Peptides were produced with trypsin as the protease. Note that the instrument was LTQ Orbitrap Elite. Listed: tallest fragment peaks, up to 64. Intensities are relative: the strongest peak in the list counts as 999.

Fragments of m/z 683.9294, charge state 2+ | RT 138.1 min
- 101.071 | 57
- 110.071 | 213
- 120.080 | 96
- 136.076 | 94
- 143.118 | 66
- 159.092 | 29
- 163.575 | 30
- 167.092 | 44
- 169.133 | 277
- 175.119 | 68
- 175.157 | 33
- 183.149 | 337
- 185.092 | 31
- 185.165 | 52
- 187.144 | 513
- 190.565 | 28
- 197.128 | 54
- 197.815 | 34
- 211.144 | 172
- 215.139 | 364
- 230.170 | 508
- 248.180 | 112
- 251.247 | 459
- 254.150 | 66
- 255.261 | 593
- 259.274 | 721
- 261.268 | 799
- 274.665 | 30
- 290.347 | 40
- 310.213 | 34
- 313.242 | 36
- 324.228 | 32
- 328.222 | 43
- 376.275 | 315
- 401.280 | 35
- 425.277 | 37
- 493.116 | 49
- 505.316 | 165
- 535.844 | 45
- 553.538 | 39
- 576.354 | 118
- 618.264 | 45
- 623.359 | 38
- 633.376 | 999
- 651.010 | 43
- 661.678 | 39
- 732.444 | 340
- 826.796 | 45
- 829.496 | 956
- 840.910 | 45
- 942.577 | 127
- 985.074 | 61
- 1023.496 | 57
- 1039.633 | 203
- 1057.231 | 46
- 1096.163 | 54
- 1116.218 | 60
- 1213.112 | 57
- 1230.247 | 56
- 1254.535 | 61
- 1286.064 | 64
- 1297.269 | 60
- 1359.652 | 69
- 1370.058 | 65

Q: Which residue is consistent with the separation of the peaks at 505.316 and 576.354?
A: The interval measures 71.038 and matches alanine (A), residue mass 71.037.

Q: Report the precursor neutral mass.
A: That works out to 1365.844 Da: (m/z − 1.00728) × 2.

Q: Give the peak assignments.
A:
ion	m/z
internal LP-CO	183.149
a2	187.144
b2-H2O	197.128
internal LP	211.144
b2	215.139
tag ion	230.170
internal PVG	254.150
b3-H2O	310.213
internal LLP	324.228
b3	328.222
y1	376.275
b4	425.277
y2	505.316
y3	576.354
y4	633.376
y5	732.444
y6	829.496
y7	942.577
y8	1039.633

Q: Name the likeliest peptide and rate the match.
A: TLLPLPVGAEK[TMT6plex]
ID confidence: confident, 99%